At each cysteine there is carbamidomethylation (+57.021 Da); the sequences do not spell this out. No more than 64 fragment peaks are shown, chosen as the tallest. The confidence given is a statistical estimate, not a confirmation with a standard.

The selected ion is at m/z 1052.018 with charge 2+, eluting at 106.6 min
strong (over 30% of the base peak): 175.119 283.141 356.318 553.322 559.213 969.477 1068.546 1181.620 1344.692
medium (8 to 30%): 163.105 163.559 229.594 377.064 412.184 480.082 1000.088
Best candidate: M[Oxidation]PGQESIYLVGTEEGAIHR
P(correct): 0.90
Molecular formula: C90H143N25O31S
Bonds covered: 7 of 18
Stretches of unproven order: M1-E5, S6-I7, G11-E14, G15-H18
Peak identities: 175.119 (y1), 283.141 (internal PGQ), 412.184 (internal PGQE), 553.322 (y5), 559.213 (b5), 969.477 (y9), 1068.546 (y10), 1181.620 (y11), 1344.692 (y12)

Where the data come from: Organism(s): Chlamydomonas reinhardtii. Sample details: strain: M32; genotype: wild type; material: isolated cilia. Digestion was done with trypsin. Peptides were fragmented with HCD and the spectra were recorded on Q Exactive HF.